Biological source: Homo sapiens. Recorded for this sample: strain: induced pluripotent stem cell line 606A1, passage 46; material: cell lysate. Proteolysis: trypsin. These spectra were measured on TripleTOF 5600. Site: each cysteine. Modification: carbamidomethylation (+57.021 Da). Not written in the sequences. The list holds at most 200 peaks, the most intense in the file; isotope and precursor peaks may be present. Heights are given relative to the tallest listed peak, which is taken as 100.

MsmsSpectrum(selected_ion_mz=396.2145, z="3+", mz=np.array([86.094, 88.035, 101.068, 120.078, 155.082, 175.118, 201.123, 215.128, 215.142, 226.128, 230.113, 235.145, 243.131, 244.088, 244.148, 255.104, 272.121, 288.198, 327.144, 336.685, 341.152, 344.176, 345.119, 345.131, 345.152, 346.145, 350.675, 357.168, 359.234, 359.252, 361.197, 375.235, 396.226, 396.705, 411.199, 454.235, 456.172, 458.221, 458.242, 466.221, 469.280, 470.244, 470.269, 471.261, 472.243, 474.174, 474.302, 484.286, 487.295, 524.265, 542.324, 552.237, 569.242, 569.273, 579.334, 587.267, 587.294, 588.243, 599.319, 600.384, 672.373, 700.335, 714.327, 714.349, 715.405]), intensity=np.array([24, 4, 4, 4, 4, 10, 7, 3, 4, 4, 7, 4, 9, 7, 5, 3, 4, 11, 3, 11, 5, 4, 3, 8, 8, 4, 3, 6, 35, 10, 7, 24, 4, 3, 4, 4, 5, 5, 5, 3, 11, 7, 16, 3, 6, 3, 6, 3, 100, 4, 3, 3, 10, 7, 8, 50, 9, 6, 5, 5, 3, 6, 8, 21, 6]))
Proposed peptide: IETQDIQALR
Confidence: very strong
Other contenders: nothing close
Elemental formula: C50H87N15O18; Monoisotopic mass: 1185.6354 Da; Error: -11.5 ppm; Bond coverage: 8 of 9; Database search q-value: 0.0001; Protein match: NAD-dependent malic enzyme, mitochondrial (ME2, P23368)
Matched peaks:
86.094 → imm(L/I)
175.118 → y(1)+
215.142 → a(2)+
230.113 → internal TQ
243.131 → b(2)+
244.148 → y(4)++
288.198 → y(2)+
344.176 → b(3)+
359.234 → y(3)+
454.235 → b(4)-H2O+
458.221 → internal TQDI
470.269 → y(4)-NH3+
472.243 → b(4)+
487.295 → y(4)+
569.242 → b(5)-H2O+
587.267 → b(5)+
600.384 → y(5)+
700.335 → b(6)+
715.405 → y(6)+